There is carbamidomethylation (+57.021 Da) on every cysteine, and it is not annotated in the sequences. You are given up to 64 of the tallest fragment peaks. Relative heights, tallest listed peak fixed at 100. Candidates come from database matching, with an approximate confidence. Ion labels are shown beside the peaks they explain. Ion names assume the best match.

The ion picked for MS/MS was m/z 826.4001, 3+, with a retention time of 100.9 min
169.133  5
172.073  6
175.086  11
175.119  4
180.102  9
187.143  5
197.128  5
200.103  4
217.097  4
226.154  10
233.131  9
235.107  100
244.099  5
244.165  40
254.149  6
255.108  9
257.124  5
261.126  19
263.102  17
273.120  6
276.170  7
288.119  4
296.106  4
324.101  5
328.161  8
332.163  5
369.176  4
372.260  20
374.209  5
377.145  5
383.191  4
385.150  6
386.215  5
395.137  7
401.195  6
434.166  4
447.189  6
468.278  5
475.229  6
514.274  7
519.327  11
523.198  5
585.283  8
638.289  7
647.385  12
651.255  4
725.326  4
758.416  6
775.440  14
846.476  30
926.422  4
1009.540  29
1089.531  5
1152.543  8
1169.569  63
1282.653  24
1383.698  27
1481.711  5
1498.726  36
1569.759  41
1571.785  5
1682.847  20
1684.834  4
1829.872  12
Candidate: no reliable match

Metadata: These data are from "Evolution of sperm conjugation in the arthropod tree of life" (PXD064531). Sample conditions: organism: Cuerna striata; material: spermatostyles (pooled from several males); extract: SDS-PAGE gel slice, in-gel tryptic digest; fraction: gel slice 2. Protein digestion was performed with trypsin. MS/MS acquired on Orbitrap Fusion Lumos.